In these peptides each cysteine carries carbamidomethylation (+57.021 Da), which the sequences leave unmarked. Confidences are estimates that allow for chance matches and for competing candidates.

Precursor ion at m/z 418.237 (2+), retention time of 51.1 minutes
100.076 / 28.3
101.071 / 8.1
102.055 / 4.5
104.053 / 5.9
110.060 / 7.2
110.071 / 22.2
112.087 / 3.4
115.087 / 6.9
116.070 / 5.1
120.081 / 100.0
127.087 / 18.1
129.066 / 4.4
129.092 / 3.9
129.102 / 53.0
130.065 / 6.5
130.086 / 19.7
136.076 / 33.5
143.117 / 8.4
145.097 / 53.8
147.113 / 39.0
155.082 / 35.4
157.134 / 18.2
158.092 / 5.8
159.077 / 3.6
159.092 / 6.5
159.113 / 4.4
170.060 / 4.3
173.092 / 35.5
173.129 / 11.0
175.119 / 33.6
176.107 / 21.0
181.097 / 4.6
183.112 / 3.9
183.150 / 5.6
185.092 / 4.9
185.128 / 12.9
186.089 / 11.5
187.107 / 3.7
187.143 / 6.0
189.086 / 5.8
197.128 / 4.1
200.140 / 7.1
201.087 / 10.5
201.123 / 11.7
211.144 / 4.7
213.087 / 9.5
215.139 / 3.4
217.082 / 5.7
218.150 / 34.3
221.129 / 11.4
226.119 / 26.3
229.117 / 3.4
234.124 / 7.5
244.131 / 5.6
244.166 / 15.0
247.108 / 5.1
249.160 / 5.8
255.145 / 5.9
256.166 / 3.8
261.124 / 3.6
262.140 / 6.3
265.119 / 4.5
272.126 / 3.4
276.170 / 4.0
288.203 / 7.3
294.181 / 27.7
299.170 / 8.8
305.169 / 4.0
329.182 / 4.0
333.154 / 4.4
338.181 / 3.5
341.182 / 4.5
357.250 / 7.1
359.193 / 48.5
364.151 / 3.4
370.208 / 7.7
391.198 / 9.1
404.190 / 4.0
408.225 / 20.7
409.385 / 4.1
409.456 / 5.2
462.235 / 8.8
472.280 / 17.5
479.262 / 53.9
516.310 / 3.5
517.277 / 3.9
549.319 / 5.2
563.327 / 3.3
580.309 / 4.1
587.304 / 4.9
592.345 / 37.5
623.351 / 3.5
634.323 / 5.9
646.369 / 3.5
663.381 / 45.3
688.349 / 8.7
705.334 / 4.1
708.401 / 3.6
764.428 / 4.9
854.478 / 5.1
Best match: ATAIANFK (confidence 0.99)
Theoretical neutral mass: 834.4600 Da | Share of listed intensity explained: 51% | Backbone bonds with an ion: 7 of 7 | Observed mass: 834.459 Da
Identified fragments: 120.081 = imm. F | 479.262 = y4 | 145.097 = a2 | 129.102 = y1-H2O | 663.381 = y6 | 147.113 = y1 | 592.345 = y5 | 173.092 = b2 | 155.082 = b2-H2O | 294.181 = y2 | 226.119 = b3-H2O | 408.225 = y3 | 130.086 = y1-NH3 | 157.134 = int AI-CO | 185.128 = int AI | 186.089 = int AN | 391.198 = y3-NH3 | 462.235 = y4-NH3 | 299.170 = int IAN | 370.208 = int AIAN | 158.092 = int AN-CO | 244.131 = b3 | 764.428 = y7 | 333.154 = int ANF | 276.170 = y2-H2O | 256.166 = int AIA

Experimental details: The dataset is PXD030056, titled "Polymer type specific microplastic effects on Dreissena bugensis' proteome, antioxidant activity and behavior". Origin (species): Dreissena rostriformis bugensis. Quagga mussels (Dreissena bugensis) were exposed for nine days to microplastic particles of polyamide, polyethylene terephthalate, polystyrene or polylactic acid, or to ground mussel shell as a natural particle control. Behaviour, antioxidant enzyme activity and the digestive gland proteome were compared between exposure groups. Recorded for this sample: material: digestive gland. The peptides result from digestion with trypsin. MS instrument: Q Exactive HF-X.